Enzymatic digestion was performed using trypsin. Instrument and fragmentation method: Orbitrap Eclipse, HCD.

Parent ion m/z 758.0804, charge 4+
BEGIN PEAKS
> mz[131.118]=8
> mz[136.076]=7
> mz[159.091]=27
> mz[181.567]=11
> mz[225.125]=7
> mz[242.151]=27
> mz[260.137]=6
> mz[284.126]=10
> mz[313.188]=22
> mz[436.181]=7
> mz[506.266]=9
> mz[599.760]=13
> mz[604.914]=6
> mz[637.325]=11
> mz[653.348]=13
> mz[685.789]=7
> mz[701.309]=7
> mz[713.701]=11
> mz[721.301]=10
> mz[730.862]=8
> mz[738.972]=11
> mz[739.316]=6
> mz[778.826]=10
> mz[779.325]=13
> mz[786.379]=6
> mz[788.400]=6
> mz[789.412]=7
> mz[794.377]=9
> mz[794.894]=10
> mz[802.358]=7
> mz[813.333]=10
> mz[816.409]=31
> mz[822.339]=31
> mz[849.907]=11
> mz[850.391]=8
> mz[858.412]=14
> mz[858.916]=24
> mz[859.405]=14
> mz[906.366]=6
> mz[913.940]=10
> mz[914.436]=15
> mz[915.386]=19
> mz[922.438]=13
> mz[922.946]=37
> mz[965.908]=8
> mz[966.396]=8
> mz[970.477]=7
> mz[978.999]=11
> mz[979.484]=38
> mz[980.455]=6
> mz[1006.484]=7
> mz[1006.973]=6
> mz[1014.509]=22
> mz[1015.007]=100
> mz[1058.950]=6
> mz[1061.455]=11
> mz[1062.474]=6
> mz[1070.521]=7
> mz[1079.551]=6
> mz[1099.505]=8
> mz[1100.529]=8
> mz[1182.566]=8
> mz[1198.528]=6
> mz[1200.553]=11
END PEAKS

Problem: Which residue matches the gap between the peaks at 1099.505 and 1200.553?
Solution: Gap: 101.048 | Match: threonine (T) | Residue mass: 101.048

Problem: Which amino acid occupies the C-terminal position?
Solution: K, that is, lysine.

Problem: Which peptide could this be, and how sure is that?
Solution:
1) SPAHLFYPGETWSDAGN(deam)HC(cam)VTHQC(cam)EK | 95%

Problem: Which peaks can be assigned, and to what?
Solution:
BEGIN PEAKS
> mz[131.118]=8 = unassigned
> mz[136.076]=7 = imm. Y
> mz[159.091]=27 = imm. W
> mz[181.567]=11 = unassigned
> mz[225.125]=7 = unassigned
> mz[242.151]=27 = unassigned
> mz[260.137]=6 = unassigned
> mz[284.126]=10 = internal PGE
> mz[313.188]=22 = unassigned
> mz[436.181]=7 = y3
> mz[506.266]=9 = b5
> mz[599.760]=13 = y9++
> mz[604.914]=6 = unassigned
> mz[637.325]=11 = unassigned
> mz[653.348]=13 = b6
> mz[685.789]=7 = y11++
> mz[701.309]=7 = y5
> mz[713.701]=11 = unassigned
> mz[721.301]=10 = y12++
> mz[730.862]=8 = unassigned
> mz[738.972]=11 = unassigned
> mz[739.316]=6 = unassigned
> mz[778.826]=10 = y13++
> mz[779.325]=13 = y13++ iso1
> mz[786.379]=6 = unassigned
> mz[788.400]=6 = unassigned
> mz[789.412]=7 = unassigned
> mz[794.377]=9 = unassigned
> mz[794.894]=10 = unassigned
> mz[802.358]=7 = y6
> mz[813.333]=10 = y14-H2O++
> mz[816.409]=31 = b7
> mz[822.339]=31 = y14++
> mz[849.907]=11 = unassigned
> mz[850.391]=8 = unassigned
> mz[858.412]=14 = unassigned
> mz[858.916]=24 = unassigned
> mz[859.405]=14 = unassigned
> mz[906.366]=6 = y15-H2O++
> mz[913.940]=10 = unassigned
> mz[914.436]=15 = unassigned
> mz[915.386]=19 = y15++
> mz[922.438]=13 = unassigned
> mz[922.946]=37 = unassigned
> mz[965.908]=8 = y16++
> mz[966.396]=8 = unassigned
> mz[970.477]=7 = b9
> mz[978.999]=11 = unassigned
> mz[979.484]=38 = unassigned
> mz[980.455]=6 = unassigned
> mz[1006.484]=7 = unassigned
> mz[1006.973]=6 = unassigned
> mz[1014.509]=22 = unassigned
> mz[1015.007]=100 = unassigned
> mz[1058.950]=6 = y18++
> mz[1061.455]=11 = y8
> mz[1062.474]=6 = unassigned
> mz[1070.521]=7 = unassigned
> mz[1079.551]=6 = unassigned
> mz[1099.505]=8 = b10
> mz[1100.529]=8 = unassigned
> mz[1182.566]=8 = b11-H2O
> mz[1198.528]=6 = y9
> mz[1200.553]=11 = b11
END PEAKS

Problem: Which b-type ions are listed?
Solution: b5, b6, b7, b9, b10 and b11.

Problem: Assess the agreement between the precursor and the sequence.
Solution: The calculated m/z equals 758.0790; accordingly, the error equals +1.9 ppm.

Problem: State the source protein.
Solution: Mucin-5AC (MUC5AC, P98088), residues 5459 to 5484.